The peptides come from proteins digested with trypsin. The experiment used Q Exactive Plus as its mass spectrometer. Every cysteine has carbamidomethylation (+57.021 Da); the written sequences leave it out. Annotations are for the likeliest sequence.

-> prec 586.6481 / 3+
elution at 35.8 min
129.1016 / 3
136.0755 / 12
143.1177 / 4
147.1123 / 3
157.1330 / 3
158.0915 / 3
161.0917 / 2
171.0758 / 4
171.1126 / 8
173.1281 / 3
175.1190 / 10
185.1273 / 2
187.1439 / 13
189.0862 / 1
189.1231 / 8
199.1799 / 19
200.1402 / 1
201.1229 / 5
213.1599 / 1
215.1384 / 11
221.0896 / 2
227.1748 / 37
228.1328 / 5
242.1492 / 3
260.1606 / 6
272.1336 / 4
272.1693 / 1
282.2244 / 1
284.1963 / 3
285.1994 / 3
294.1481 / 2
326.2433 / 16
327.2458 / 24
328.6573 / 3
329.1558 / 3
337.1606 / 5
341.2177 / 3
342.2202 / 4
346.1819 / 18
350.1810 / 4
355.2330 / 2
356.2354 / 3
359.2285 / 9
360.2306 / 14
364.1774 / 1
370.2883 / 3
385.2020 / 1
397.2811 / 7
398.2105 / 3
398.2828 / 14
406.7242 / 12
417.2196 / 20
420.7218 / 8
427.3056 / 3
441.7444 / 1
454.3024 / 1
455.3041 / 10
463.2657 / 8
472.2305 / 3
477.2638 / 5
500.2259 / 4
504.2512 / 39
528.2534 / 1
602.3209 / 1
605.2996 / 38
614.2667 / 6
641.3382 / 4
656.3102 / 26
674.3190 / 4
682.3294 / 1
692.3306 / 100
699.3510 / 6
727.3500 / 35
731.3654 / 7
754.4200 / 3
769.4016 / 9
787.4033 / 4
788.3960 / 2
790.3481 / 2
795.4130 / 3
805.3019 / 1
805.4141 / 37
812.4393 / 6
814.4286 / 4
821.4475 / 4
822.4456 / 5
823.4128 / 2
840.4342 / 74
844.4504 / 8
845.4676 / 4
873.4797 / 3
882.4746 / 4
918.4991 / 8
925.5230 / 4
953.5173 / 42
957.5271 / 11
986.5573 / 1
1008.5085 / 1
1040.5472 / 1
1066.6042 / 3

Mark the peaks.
[(175.1190, "y1+"), (346.1819, "y3+"), (417.2196, "y4+"), (504.2512, "y5+"), (605.2996, "y6+"), (692.3306, "y7+"), (805.4141, "y8+"), (918.4991, "y9+"), (337.1606, "b3+"), (500.2259, "b4+"), (614.2667, "b6+"), (727.3500, "b7+"), (364.1774, "b7++"), (840.4342, "b8+"), (420.7218, "b8++"), (953.5173, "b9+"), (477.2638, "b9++"), (1066.6042, "b10+"), (158.0915, "y1-NH3+"), (272.1336, "y2-NH3+"), (329.1558, "y3-NH3+"), (294.1481, "y6-H2O++"), (674.3190, "y7-H2O+"), (787.4033, "y8-H2O+"), (823.4128, "b8-NH3+"), (472.2305, "a4+"), (699.3510, "a7+"), (812.4393, "a8+"), (925.5230, "a9+"), (143.1177, "GL-CO internal"), (161.0917, "ST-CO internal"), (171.0758, "ST-H2O internal"), (171.1126, "GL internal"), (173.1281, "LS-CO internal"), (189.0862, "ST internal"), (199.1799, "LL-CO internal"), (201.1229, "LS internal"), (221.0896, "YG internal"), (227.1748, "LL internal"), (228.1328, "GGL internal"), (284.1963, "GLL internal"), (341.2177, "GGLL internal"), (397.2811, "GLLL internal"), (136.0755, "Y immonium")]

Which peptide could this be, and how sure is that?
AQHYGGLLLLSTSAGNR
Estimated probability: 0.99

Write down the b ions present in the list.
b3, b4, b6, b7, b8, b9 and b10.

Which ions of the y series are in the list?
y1, y3, y4, y5, y6, y7, y8 and y9.

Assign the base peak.
m/z 692.3306 is identified as y7+, representing the last 7 residues (STSAGNR), charge 1+.

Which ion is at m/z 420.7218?
m/z 420.7218: b8++, the first 8 residues (AQHYGGLL), charge 2+.